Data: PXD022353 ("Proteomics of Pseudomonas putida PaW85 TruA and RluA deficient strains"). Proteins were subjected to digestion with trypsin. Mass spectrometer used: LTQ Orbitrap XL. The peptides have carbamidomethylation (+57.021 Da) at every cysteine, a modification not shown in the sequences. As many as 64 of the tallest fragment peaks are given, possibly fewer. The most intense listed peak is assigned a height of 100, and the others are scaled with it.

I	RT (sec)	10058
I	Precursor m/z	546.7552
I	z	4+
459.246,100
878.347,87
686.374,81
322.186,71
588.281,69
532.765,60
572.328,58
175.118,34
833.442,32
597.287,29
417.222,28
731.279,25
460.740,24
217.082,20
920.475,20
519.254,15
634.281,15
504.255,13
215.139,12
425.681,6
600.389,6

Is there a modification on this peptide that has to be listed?
No, there is none to report.

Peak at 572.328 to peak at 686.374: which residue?
With a residue mass of 114.043, asparagine (N) matches the gap of 114.046.

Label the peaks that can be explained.
175.118 is y1+ +R | 322.186 is y2+ +F | 459.246 is y3+ +H | 572.328 is y4+ +L | 686.374 is y5+ +N | 833.442 is y6+ +F | 417.222 is y6++ | 920.475 is y7+ +S | 460.740 is y7++ | 504.255 is y8++ +S | 532.765 is y9++ +G | 597.287 is y10++ +E | 731.279 is b7+ | 878.347 is b8+ +F | 588.281 is y10-H2O++ | 217.082 is a2+

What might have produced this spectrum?
DEDKADGFIEGSSFNLHFR (99%)

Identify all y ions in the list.
y1, y2, y3, y4, y5, y6, y7, y8, y9 and y10.

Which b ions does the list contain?
b7 and b8.

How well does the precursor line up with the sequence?
The theoretical value, m/z 546.7553, yields a relative error of -0.1 ppm.